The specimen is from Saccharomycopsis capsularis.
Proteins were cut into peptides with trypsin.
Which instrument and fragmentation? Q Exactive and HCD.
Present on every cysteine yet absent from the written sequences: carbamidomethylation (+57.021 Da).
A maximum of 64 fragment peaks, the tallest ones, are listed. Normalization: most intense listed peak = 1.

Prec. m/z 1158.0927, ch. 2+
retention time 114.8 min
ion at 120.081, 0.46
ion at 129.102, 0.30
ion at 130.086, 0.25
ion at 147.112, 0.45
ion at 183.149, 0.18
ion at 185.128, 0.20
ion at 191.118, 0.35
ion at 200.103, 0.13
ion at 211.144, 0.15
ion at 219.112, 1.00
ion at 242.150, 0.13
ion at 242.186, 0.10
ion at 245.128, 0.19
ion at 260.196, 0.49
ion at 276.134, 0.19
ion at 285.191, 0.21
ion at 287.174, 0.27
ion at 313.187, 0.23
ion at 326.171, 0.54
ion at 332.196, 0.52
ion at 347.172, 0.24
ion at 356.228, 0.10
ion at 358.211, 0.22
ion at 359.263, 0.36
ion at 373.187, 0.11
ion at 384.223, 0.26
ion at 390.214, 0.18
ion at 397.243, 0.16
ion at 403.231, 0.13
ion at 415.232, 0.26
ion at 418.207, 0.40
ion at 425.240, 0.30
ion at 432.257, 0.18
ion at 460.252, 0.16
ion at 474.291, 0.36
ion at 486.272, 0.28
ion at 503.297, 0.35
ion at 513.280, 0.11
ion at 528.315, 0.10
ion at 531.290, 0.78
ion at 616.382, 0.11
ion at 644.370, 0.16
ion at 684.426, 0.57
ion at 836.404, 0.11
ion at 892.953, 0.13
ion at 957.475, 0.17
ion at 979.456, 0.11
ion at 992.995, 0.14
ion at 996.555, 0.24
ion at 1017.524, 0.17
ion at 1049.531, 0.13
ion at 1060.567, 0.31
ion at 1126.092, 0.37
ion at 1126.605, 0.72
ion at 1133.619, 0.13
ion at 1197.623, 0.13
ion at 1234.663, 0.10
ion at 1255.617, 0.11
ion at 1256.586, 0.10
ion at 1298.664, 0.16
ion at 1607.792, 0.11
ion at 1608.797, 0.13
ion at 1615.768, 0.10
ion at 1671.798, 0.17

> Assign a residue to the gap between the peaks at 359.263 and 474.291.
The separation is 115.028, consistent with aspartate (D) at residue mass 115.027.

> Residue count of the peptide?
Residue count: 23.

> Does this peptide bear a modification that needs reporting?
No, none.

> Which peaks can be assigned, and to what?
immonium F: 120.08
y1-H2O: 129.10
y1-NH3: 130.09
y1: 147.11
int(PI-CO): 183.15
int(AL): 185.13
a2: 191.12
int(AGA): 200.10
int(PI): 211.14
b2: 219.11
int(LAG): 242.15
y2-H2O: 242.19
y2: 260.20
int(ALAG): 313.19
int(PID): 326.17
b3: 332.20
y3: 359.26
b4: 403.23
int(PIDV): 425.24
a5: 432.26
b5: 460.25
y4: 474.29
a6: 503.30
b6-H2O: 513.28
b6: 531.29
a7: 616.38
b7: 644.37
y6: 684.43
y16 2+: 836.40
y17 2+: 892.95
b11: 1017.52
y10: 1060.57
y11: 1197.62
b13: 1255.62
y12: 1298.66
y16: 1671.80

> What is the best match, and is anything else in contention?
FALAGAIGCGVTHGSMTPIDVIK
Estimated confidence: 0.99

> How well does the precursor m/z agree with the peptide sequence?
Theory gives m/z 1158.0980; the error is then -4.5 ppm.